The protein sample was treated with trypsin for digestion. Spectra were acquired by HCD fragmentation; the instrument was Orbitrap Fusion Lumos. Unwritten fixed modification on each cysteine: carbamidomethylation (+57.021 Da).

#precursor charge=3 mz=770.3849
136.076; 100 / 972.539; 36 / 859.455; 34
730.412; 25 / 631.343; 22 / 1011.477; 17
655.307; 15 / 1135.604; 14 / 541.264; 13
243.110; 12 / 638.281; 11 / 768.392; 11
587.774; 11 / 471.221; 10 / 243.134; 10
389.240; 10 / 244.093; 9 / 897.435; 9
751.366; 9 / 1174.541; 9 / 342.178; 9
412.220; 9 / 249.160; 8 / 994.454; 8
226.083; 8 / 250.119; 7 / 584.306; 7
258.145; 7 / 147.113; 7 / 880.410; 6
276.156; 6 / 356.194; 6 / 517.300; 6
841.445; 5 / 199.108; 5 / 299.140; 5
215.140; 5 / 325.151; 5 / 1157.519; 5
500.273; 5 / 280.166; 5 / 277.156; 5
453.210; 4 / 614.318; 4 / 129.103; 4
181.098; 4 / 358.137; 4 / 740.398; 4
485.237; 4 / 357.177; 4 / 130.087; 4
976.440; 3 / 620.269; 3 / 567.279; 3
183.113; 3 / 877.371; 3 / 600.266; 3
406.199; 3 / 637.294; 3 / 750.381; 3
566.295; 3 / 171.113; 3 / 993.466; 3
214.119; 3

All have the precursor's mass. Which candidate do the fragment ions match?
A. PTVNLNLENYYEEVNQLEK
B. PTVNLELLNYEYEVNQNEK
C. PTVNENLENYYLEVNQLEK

Answer: C, PTVNENLENYYLEVNQLEK.

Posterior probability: 0.99
Assigned peaks:
129.10	y1-H2O
130.09	y1-NH3
136.08	immonium Y
147.11	y1
171.11	a2
181.10	b2-H2O
199.11	b2
214.12	int(VN)
215.14	int(LE-CO)
226.08	int(NE-H2O)
243.11	int(NQ)
243.13	int(LE)
244.09	int(NE)
249.16	int(YL-CO)
258.15	y2-H2O
276.16	y2
277.16	int(YL)
280.17	b3-H2O
342.18	int(VNQ)
356.19	int(NQL)
357.18	int(ENL)
358.14	int(NEN)
389.24	y3
406.20	int(YLE)
412.22	b4
471.22	int(NENL)
485.24	int(NQLE)
500.27	y4-NH3
517.30	y4
541.26	b5
614.32	y5-NH3
631.34	y5
637.29	b6-H2O
638.28	b6-NH3
655.31	b6
730.41	y6
740.40	a7
750.38	b7-H2O
751.37	b7-NH3
768.39	b7
841.45	y7-H2O
859.46	y7
880.41	b8-NH3
897.44	b8
972.54	y8
993.47	b9-H2O
994.45	b9-NH3
1011.48	b9
1135.60	y9
1157.52	b10-NH3
1174.54	b10